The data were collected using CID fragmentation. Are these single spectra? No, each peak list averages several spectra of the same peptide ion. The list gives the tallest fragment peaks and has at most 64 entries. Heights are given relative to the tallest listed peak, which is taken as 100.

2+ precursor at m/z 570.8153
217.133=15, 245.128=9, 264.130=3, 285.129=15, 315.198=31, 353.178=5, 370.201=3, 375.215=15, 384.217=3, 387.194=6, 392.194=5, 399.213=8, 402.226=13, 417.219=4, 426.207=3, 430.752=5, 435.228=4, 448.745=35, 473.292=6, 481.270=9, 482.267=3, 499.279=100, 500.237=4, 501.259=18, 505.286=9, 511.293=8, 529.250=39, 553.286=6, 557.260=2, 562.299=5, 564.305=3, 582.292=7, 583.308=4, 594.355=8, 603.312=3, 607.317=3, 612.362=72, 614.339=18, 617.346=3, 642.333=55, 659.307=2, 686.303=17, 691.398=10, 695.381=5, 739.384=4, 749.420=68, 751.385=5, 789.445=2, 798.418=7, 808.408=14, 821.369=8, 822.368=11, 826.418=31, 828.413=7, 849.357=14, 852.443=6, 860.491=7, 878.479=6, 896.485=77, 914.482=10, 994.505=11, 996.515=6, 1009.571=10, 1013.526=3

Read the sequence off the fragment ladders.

The precursor's neutral mass is 1139.616 Da, given m/z 570.8153 and charge 2+.

y series read C-terminus first; origin at water plus a proton (19.018):
y(n) 315.198: +296.180 = a stretch of undetermined residues
y(n) 402.226: +87.028 = S
y(n) 499.279: +97.053 = P
y(n) 612.362: +113.083 = L/I
y(n) 749.420: +137.058 = H
y(n) 896.485: +147.065 = F
y(n) 1009.571: +113.086 = L/I
The whole peptide (MH+) lies 131.05 above the last y ion, matching M

Reading the b ions from the N-terminus, with a proton (1.007) as the start:
b2 245.128: +244.121 = a gap that may be F + P, or L/I + M (this step gives no order)
b3 392.194: +147.066 = F
b4 529.250: +137.056 = H
b5 642.333: +113.083 = L/I
b6 739.384: +97.051 = P
b7 826.418: +87.034 = S
b9 994.505: +168.087 = a gap that may be A + P (this step gives no order)
Step from the last b ion to MH+ less water: 128.11 = K

Sequence with mass gaps: MLFHLPS<gap 168.087>K. L stands for leucine or isoleucine, which have the same mass.

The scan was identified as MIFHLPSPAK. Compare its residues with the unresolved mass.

The gap of 168.087 is PA, calculated 168.090.
The whole peptide comes to 1139.616 Da, against 1139.616 measured.

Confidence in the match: confident
Annotation:
mz,ion
499.279,y5
896.485,y8
612.362,y6
749.420,y7
642.333,b5
529.250,b4
448.745,y8 2+
826.418,b7
315.198,y3
501.259,a4
614.339,a5
285.129,internal FH
375.215,y7 2+
217.133,a2
808.408,b7-H2O
402.226,y4
994.505,b9
1009.571,y9
245.128,b2
481.270,y5-H2O
505.286,y9 2+
594.355,y6-H2O
511.293,internal IFHL
798.418,a7
878.479,y8-H2O
353.178,internal PSPA
392.194,b3
562.299,prec-NH3 2+
739.384,b6
435.228,internal HLPS
370.201,b6 2+
482.267,y5-H2O M+1
384.217,y4-H2O